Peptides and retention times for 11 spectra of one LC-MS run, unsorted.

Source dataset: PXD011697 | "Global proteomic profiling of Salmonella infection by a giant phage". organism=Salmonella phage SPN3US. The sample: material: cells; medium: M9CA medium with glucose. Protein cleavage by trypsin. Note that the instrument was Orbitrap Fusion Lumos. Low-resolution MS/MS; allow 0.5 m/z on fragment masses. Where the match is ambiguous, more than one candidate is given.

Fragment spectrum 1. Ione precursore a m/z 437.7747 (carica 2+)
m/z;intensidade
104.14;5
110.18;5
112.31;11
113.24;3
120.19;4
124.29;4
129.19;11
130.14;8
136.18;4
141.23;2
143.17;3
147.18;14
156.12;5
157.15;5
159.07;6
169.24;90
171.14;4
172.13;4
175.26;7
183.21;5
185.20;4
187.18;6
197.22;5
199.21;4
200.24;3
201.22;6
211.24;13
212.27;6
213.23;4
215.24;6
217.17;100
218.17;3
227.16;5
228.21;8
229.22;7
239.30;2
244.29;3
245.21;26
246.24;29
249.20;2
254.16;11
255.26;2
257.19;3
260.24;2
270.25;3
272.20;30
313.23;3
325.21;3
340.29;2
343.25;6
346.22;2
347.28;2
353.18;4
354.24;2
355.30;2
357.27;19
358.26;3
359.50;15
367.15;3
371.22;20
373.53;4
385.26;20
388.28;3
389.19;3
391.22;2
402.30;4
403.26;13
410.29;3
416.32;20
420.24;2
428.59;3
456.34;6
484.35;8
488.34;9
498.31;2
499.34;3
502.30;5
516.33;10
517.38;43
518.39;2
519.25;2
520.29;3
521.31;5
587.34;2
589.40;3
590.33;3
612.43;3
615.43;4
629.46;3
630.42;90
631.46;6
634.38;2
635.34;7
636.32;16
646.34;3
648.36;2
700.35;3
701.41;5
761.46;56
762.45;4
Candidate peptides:
- IMITGLVK, probability 0.99
Annotation: [(104.14, "Imm-M"), (129.19, "y1-H2O"), (147.18, "y1"), (217.17, "a2"), (227.16, "b2-H2O"), (228.21, "y2-H2O"), (245.21, "b2"), (246.24, "y2"), (340.29, "b3-H2O"), (359.50, "y3"), (416.32, "y4"), (488.34, "a5"), (498.31, "b5-H2O"), (516.33, "b5"), (517.38, "y5"), (518.39, "y5 iso1"), (629.46, "b6"), (630.42, "y6"), (631.46, "y6 iso1"), (761.46, "y7"), (762.45, "y7 iso1")]
Elution time: 57.2 minutes

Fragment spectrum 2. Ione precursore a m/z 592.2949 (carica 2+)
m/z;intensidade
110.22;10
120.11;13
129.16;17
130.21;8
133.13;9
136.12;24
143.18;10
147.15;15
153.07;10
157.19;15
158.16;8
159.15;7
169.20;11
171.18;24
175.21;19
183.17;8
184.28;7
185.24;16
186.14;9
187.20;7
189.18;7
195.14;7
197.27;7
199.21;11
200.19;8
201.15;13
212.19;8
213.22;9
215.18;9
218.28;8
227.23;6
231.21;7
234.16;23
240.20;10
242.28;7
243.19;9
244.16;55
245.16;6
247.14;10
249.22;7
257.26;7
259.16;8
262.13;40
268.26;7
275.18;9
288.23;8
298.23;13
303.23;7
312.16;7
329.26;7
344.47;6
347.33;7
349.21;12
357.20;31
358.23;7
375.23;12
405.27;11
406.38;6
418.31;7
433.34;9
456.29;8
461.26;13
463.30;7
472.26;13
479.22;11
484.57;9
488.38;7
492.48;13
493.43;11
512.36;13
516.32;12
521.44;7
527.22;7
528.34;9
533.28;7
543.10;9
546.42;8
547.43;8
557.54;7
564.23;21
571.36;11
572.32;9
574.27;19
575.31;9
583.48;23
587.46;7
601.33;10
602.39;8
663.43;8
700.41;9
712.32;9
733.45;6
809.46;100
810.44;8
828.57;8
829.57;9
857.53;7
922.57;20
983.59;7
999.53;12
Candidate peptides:
- C(cam)TIPSIYMAK, probability 0.99
Annotation: [(129.16, "y1-H2O"), (133.13, "a1"), (136.12, "Imm-Y"), (147.15, "y1"), (201.15, "y2-NH3"), (218.28, "y2"), (234.16, "a2"), (244.16, "b2-H2O"), (262.13, "b2"), (347.33, "a3"), (349.21, "y3"), (375.23, "b3"), (405.27, "y7^2+"), (472.26, "b4"), (512.36, "y4 or y9^2+"), (583.48, "precursor-H2O^2+"), (712.32, "y6"), (809.46, "y7"), (810.44, "y7 iso1"), (922.57, "y8")]
Elution time: 59.6 minutes

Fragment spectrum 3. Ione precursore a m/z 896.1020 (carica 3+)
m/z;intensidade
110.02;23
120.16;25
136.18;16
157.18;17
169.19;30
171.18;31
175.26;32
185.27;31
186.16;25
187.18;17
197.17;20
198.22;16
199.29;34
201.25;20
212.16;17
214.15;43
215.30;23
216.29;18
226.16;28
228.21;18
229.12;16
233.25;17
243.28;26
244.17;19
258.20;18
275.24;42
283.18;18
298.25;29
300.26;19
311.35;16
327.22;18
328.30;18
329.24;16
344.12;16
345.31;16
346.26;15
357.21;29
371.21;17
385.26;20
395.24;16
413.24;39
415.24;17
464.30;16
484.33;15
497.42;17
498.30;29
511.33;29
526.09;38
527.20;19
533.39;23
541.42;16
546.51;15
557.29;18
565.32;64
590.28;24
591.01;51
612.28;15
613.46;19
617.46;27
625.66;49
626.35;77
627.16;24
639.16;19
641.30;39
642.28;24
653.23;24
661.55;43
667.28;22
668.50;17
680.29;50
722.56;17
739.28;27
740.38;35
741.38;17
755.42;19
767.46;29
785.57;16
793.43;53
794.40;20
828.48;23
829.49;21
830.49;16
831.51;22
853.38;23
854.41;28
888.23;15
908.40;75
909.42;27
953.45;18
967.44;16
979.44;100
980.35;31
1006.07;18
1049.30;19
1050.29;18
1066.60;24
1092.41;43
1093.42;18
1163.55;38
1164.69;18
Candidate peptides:
- VNPAEDIDVINTELALADLDTC(cam)ER, probability 0.99
Annotation: [(157.18, "y1-H2O"), (175.26, "y1"), (214.15, "b2"), (283.18, "a3 or y4^2+"), (464.30, "y3"), (511.33, "b5"), (565.32, "y4"), (626.35, "b6"), (627.16, "b6 iso1"), (641.30, "b12^2+"), (680.29, "y5"), (793.43, "y6"), (794.40, "y6 iso1"), (854.41, "b8"), (908.40, "y7"), (909.42, "y7 iso1"), (953.45, "b9"), (979.44, "y8"), (980.35, "y8 iso1"), (1066.60, "b10"), (1092.41, "y9"), (1093.42, "y9 iso1"), (1163.55, "y10"), (1164.69, "y10 iso1")]
Elution time: 99.4 minutes

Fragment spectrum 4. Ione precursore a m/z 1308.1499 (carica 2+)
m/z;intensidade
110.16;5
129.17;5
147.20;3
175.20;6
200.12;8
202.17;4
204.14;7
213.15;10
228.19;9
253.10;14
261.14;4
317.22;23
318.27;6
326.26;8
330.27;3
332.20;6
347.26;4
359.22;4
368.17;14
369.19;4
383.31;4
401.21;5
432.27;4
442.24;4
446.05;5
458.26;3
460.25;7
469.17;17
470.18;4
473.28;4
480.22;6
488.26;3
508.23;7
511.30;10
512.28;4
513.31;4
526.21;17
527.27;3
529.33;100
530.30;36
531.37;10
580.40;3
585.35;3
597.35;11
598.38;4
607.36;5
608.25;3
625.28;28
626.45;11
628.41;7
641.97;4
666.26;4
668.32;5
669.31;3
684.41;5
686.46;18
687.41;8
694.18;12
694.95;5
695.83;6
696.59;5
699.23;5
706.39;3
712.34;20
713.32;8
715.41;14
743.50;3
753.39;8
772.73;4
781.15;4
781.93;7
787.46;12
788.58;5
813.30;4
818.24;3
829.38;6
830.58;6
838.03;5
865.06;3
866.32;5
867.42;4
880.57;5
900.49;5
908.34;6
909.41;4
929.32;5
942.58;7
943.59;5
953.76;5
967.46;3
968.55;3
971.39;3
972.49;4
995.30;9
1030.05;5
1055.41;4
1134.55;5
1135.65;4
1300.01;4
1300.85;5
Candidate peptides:
- NIMEAHGLTNANFM(ox)IINSVPDLGK, probability 0.90
- NIMEHAGLTNANFM(ox)IINSVPDLGK, probability 0.10
These differ by one swap of neighbours.
Annotation (first sequence): [(110.16, "Imm-H"), (129.17, "y1-H2O"), (147.20, "y1"), (200.12, "a2"), (204.14, "y2"), (228.19, "b2"), (317.22, "y3"), (359.22, "b3"), (432.27, "y4"), (460.25, "a4"), (488.26, "b4"), (511.30, "y5-H2O"), (529.33, "y5"), (530.30, "y5 iso1"), (628.41, "y6"), (668.32, "a6"), (715.41, "y7"), (753.39, "b7"), (829.38, "y8"), (942.58, "y9"), (943.59, "y9 iso1"), (967.46, "b9"), (1134.55, "b11-H2O")]
Elution time: 88.5 minutes

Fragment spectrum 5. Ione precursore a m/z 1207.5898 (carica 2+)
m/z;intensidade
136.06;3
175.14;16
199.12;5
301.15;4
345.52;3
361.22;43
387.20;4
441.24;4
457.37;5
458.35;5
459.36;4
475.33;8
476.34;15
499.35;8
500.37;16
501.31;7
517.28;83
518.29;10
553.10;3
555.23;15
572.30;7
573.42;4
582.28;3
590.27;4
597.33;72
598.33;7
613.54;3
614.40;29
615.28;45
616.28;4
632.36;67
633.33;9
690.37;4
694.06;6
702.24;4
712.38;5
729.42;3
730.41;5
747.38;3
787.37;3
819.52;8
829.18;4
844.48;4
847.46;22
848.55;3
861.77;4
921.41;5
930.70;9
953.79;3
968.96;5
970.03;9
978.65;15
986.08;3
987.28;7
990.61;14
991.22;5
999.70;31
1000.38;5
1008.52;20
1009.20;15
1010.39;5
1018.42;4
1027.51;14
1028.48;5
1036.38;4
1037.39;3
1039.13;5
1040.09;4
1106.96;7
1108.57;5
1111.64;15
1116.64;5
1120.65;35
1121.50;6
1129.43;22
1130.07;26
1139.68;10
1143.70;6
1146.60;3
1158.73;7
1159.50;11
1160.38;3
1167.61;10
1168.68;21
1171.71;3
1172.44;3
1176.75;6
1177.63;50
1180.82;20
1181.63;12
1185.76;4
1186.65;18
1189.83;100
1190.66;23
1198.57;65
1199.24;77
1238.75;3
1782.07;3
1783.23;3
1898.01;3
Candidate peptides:
- LLGDRYEYEVITTNDDRWR, probability 0.99
Annotation: [(136.06, "Imm-Y"), (175.14, "y1"), (199.12, "a2"), (361.22, "y2"), (499.35, "y3-H2O"), (500.37, "y3-NH3"), (517.28, "y3"), (518.29, "y3 iso1"), (555.23, "b5"), (614.40, "y4-H2O"), (615.28, "y4-NH3"), (616.28, "y4-NH3 iso1"), (632.36, "y4"), (633.33, "y4 iso1"), (690.37, "a6"), (729.42, "y5-H2O"), (730.41, "y5-NH3"), (747.38, "y5"), (819.52, "a7"), (844.48, "y6-NH3"), (847.46, "b7"), (848.55, "b7 iso1"), (930.70, "y14^2+"), (999.70, "y15-H2O^2+"), (1008.52, "y15^2+"), (1027.51, "b17^2+"), (1111.64, "a9 or b18-H2O^2+"), (1120.65, "b18^2+"), (1139.68, "b9"), (1158.73, "y9-H2O"), (1159.50, "y9-NH3"), (1160.38, "y9-NH3 iso1"), (1198.57, "precursor-H2O^2+"), (1238.75, "b10"), (1898.01, "b16")]
Elution time: 70.1 minutes

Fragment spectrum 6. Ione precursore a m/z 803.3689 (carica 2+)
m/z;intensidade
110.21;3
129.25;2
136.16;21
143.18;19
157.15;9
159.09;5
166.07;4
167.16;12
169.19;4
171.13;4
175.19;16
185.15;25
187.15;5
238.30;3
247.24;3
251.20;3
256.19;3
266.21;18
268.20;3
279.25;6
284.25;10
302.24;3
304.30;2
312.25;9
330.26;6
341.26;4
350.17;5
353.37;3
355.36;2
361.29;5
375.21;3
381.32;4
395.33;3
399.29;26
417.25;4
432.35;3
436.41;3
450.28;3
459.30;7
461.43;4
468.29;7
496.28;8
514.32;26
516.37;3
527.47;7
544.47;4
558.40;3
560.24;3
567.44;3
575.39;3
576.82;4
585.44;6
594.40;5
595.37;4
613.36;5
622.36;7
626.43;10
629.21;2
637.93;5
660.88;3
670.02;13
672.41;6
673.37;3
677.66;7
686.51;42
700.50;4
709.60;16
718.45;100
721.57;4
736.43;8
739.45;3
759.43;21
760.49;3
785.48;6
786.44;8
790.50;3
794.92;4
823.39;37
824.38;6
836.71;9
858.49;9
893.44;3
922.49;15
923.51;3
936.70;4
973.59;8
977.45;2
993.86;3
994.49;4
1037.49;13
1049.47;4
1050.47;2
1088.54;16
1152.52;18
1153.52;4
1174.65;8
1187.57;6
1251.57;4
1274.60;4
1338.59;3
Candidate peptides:
- GIPSVDDVSNYM(ox)HR, probability 0.99
Annotation: [(110.21, "Imm-H"), (136.16, "Imm-Y"), (143.18, "a2"), (157.15, "y1-H2O"), (171.13, "b2"), (175.19, "y1"), (268.20, "b3"), (312.25, "y2"), (355.36, "b4"), (459.30, "y3"), (576.82, "y9^2+"), (622.36, "y4"), (626.43, "y10^2+"), (670.02, "y11^2+"), (709.60, "y12-H2O^2+"), (718.45, "y12^2+ or y5-H2O"), (736.43, "y5"), (823.39, "y6"), (824.38, "y6 iso1"), (922.49, "y7"), (923.51, "y7 iso1"), (1037.49, "y8"), (1152.52, "y9"), (1153.52, "y9 iso1"), (1251.57, "y10"), (1338.59, "y11")]
Elution time: 51.5 minutes

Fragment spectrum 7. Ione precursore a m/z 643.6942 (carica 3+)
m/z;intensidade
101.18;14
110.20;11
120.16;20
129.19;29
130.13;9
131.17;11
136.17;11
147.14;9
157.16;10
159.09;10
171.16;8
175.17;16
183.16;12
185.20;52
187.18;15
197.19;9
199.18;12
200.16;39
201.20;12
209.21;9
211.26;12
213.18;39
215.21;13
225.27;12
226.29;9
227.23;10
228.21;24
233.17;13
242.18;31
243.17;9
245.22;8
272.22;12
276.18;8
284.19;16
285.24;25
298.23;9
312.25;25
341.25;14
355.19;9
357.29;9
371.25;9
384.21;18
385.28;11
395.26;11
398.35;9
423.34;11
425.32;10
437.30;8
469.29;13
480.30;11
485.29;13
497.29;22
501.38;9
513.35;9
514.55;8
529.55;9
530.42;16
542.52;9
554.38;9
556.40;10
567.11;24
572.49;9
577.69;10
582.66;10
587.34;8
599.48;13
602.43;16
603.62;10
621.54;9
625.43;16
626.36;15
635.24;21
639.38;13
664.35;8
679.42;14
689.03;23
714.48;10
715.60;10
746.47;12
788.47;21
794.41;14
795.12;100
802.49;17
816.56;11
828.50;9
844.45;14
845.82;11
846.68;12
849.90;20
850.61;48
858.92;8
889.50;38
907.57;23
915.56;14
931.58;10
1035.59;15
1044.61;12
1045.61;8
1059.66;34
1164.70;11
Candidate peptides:
- VLQPDVLEKLDLEVYR, probability 0.99
Annotation: [(136.17, "Imm-Y"), (175.17, "y1"), (185.20, "a2"), (213.18, "b2"), (341.25, "b3"), (437.30, "y3"), (639.38, "y10^2+"), (679.42, "y5"), (689.03, "y11^2+"), (746.47, "y12^2+"), (794.41, "y6"), (795.12, "y13^2+"), (858.92, "y14^2+"), (889.50, "y7-H2O"), (907.57, "y7"), (915.56, "y15^2+"), (1035.59, "y8"), (1164.70, "y9")]
Elution time: 84.8 minutes

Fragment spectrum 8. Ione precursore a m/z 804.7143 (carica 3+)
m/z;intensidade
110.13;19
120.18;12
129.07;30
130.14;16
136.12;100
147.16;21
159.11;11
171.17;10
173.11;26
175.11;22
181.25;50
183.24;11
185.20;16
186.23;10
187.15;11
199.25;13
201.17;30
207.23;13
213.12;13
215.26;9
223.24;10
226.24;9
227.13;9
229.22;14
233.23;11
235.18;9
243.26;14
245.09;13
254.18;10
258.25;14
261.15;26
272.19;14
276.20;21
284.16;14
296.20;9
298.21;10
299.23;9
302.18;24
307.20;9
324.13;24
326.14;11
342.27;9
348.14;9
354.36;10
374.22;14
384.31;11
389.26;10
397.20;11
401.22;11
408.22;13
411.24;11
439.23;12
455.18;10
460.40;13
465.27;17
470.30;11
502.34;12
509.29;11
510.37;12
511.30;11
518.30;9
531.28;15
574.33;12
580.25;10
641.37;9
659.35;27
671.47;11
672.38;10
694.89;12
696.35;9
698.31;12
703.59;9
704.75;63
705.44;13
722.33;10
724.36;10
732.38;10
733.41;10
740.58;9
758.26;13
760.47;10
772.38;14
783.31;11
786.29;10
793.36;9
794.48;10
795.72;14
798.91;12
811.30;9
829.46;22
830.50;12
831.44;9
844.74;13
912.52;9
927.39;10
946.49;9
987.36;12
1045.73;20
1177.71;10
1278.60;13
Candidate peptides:
- YC(cam)DSVVC(cam)HITGYQGIQAALEK, probability 0.99
Annotation: [(110.13, "Imm-H"), (129.07, "y1-H2O"), (136.12, "Imm-Y"), (147.16, "y1"), (276.20, "y2"), (324.13, "b2"), (389.26, "y3"), (460.40, "y4"), (531.28, "y5"), (641.37, "y6-H2O"), (659.35, "y6"), (724.36, "b6"), (772.38, "y7"), (829.46, "y8"), (830.50, "y8 iso1"), (1177.71, "y11"), (1278.60, "y12")]
Elution time: 76.3 minutes

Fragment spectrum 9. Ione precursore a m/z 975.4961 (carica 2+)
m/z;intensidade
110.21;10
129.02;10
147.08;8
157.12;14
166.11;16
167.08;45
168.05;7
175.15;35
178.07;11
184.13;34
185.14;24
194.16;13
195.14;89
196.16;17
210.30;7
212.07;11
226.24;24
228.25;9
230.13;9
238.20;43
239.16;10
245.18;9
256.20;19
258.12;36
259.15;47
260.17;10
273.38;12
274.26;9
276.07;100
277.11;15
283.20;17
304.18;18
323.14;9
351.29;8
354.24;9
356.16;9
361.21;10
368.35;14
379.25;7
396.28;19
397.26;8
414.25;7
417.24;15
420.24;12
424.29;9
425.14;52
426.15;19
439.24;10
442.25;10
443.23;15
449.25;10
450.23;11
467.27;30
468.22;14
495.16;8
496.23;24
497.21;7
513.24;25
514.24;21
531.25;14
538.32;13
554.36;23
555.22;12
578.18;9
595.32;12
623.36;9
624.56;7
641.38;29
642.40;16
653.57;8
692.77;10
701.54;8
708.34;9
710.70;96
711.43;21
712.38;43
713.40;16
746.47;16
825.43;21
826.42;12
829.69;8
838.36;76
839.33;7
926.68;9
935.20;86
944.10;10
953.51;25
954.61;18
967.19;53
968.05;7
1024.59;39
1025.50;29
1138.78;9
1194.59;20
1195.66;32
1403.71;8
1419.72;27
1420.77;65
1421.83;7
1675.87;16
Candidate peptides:
- QM(ox)PSAPQGLAQLASHIER, probability 0.99
Annotation: [(110.21, "Imm-H"), (157.12, "y1-H2O"), (175.15, "y1"), (258.12, "b2-H2O"), (259.15, "b2-NH3"), (276.07, "b2"), (304.18, "y2"), (356.16, "b3-NH3"), (417.24, "y3"), (442.25, "b4-H2O"), (443.23, "b4-NH3"), (513.24, "b5-H2O"), (531.25, "b5"), (554.36, "y4"), (623.36, "y5-H2O"), (641.38, "y5"), (701.54, "y13-H2O^2+"), (710.70, "y13^2+"), (712.38, "y6"), (713.40, "y6 iso1"), (825.43, "y7"), (826.42, "y7 iso1"), (838.36, "y16^2+"), (953.51, "y8"), (954.61, "y8 iso1"), (1024.59, "y9"), (1025.50, "y9 iso1"), (1194.59, "y11"), (1419.72, "y13")]
Elution time: 69.8 minutes

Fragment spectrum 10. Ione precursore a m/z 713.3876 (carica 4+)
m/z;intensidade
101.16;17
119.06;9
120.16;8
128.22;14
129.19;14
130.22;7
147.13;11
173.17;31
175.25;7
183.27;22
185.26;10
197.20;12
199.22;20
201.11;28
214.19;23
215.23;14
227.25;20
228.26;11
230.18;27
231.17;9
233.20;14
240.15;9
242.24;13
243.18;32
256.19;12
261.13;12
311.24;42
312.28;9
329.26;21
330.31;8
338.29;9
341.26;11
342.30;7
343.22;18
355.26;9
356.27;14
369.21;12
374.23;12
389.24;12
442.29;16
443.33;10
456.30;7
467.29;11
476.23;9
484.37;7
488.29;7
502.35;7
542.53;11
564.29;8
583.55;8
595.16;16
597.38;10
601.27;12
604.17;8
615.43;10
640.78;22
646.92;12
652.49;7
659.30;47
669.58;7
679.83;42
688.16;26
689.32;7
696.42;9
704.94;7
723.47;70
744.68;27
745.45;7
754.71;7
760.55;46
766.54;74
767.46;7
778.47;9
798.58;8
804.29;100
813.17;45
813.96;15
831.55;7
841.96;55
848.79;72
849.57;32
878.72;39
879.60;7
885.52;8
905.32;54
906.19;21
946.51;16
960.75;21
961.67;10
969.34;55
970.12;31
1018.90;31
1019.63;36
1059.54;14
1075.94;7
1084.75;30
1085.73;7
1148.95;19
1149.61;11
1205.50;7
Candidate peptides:
- VTQLLEMVQLAHLADRFPAQLSGGQK, probability 0.99
Annotation: [(147.13, "y1"), (173.17, "a2"), (201.11, "b2"), (311.24, "b3-H2O"), (329.26, "b3"), (389.24, "y4"), (442.29, "b4"), (476.23, "y5"), (542.53, "y15^3+"), (652.49, "y12^2+"), (688.16, "y13^2+"), (723.47, "y20^3+"), (744.68, "y14^2+"), (813.17, "y15^2+"), (848.79, "y16^2+"), (885.52, "y9"), (905.32, "y17^2+"), (969.34, "y18^2+"), (1018.90, "y19^2+"), (1148.95, "y21^2+"), (1205.50, "y22^2+")]
Elution time: 96.6 minutes

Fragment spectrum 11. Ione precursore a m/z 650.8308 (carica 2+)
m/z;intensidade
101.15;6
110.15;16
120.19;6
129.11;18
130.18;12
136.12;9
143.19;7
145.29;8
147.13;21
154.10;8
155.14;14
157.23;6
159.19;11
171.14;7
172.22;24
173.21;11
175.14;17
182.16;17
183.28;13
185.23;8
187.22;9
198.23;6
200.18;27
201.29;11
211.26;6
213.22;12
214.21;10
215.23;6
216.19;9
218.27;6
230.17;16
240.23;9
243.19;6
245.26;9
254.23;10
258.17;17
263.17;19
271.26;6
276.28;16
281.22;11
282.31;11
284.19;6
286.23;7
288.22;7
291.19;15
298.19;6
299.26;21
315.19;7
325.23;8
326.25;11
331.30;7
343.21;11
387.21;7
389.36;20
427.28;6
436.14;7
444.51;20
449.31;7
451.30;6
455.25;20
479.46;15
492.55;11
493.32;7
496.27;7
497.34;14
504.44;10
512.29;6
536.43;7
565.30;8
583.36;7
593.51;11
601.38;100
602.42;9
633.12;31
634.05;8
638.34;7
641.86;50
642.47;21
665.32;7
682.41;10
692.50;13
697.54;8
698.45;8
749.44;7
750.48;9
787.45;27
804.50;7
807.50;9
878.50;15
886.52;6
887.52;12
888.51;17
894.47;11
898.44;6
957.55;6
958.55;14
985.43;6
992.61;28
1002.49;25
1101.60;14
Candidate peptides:
- QAVNTWPDIEK, probability 0.99
Annotation: [(101.15, "a1"), (129.11, "y1-H2O"), (147.13, "y1"), (159.19, "Imm-W"), (172.22, "a2"), (182.16, "b2-H2O"), (200.18, "b2"), (258.17, "y2-H2O"), (271.26, "a3"), (276.28, "y2"), (281.22, "b3-H2O"), (299.26, "b3"), (389.36, "y3"), (496.27, "b5-H2O"), (497.34, "b5-NH3"), (504.44, "y4"), (583.36, "y5-H2O"), (601.38, "y5"), (602.42, "y5 iso1"), (641.86, "precursor-H2O^2+"), (682.41, "b6-H2O"), (787.45, "y6"), (888.51, "y7"), (894.47, "b8-H2O"), (985.43, "y8-NH3"), (1002.49, "y8"), (1101.60, "y9")]
Elution time: 51.8 minutes